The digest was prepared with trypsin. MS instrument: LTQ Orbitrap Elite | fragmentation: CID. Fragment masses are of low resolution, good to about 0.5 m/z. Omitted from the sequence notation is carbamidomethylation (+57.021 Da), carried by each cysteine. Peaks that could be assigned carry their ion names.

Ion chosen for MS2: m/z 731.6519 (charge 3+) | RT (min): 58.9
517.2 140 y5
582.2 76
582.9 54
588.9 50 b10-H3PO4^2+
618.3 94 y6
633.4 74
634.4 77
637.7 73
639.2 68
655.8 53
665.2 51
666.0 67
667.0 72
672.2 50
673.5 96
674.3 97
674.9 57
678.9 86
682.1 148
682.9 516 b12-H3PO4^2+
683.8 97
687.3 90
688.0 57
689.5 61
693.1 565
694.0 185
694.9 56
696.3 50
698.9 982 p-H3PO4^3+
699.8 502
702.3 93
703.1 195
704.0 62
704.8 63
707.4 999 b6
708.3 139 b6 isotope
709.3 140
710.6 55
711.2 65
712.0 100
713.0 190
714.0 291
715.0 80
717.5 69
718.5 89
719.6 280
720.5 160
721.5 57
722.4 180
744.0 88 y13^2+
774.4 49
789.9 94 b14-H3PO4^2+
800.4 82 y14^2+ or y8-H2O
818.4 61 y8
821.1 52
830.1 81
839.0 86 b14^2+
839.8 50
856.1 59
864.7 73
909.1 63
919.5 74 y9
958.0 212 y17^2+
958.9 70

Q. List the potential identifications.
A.
* DYGEELRS[Phospho]PM[Oxidation]TSLTPGESK (confidence 0.98)

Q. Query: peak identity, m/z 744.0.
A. What appears at m/z 744.0 is y13^2+, namely the last 13 residues (RSPMTSLTPGESK), charge 2+.

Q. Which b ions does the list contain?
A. b6 and b14.

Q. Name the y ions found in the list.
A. y5, y6, y8, y9, y13 and y17.